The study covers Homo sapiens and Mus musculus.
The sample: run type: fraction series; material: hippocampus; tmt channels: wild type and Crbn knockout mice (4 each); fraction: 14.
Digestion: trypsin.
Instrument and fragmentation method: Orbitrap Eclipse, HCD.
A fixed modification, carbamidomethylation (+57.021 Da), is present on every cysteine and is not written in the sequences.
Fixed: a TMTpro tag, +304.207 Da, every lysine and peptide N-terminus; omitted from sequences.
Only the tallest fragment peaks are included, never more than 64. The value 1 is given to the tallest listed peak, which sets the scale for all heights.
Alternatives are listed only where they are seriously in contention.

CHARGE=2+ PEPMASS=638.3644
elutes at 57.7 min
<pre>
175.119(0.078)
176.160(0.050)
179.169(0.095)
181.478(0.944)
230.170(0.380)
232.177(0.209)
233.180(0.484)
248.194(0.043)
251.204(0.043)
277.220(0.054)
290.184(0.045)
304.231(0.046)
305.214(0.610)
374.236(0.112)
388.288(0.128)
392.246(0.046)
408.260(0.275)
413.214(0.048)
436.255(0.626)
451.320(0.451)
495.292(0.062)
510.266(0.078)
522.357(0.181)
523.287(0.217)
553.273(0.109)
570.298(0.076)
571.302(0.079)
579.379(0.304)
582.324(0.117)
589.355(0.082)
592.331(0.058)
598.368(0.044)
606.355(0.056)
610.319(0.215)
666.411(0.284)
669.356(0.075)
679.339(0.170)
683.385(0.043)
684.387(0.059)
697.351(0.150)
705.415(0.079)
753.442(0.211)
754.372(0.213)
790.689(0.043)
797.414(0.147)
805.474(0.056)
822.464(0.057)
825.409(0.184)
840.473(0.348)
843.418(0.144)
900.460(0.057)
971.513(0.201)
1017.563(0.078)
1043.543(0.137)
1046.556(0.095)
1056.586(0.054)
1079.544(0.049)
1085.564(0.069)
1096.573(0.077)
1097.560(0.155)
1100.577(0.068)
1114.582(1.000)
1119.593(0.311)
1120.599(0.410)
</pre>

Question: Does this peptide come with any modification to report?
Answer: No, there is none to report.

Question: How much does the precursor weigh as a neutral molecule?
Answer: 1274.714 Da, found by subtracting 1.00728 from the m/z and multiplying the difference by 2.

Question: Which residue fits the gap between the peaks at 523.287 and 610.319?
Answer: The two peaks differ by 87.032; this matches serine (S), residue mass 87.032.

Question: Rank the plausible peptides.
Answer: MSSSGAK
Confidence in the match: 0.99

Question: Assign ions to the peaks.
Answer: b1 = 436.255; whole tag = 305.214; y1 = 451.320; y6 = 840.473; y3 = 579.379; y4 = 666.411; a1 = 408.260; b2 = 523.287; b3 = 610.319; b5 = 754.372; y5 = 753.442; b6 = 825.409; y2 = 522.357; b4-18 = 679.339; b4 = 697.351; a6 = 797.414; a3 = 582.324; a4 = 669.356; a2 = 495.292; y6-18 = 822.464

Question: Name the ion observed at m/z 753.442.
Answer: It is y5 at m/z 753.442: the last 5 residues (SSGAK), charge 1+.

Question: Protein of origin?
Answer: 2',3'-cyclic-nucleotide 3'-phosphodiesterase (CNP, P09543, Homo sapiens), residues 21 to 27 (shared; other genes: 1).

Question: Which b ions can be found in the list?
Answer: b1, b2, b3, b4, b5 and b6.